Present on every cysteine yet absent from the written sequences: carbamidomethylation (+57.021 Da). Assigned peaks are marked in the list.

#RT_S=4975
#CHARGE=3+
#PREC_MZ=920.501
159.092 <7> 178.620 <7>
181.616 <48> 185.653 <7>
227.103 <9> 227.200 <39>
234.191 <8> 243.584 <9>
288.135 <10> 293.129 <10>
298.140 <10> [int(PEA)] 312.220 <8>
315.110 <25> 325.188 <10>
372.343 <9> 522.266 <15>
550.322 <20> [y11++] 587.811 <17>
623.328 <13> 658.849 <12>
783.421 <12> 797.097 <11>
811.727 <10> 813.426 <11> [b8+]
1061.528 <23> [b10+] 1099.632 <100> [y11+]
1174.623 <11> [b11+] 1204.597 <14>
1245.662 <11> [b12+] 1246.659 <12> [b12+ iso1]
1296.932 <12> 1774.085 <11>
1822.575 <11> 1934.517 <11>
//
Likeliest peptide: IPDSVMGITFLAAGTSVPEAVSSVIVAK
How sure: about even, 60%

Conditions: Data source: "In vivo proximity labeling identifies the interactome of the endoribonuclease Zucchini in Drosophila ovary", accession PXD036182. The sample was prepared from Drosophila melanogaster. Recorded for this sample: material: ovary; extract: streptavidin-enriched biotinylated peptides. The digesting enzyme was trypsin. The instrument was Orbitrap Eclipse, and the fragmentation method was HCD.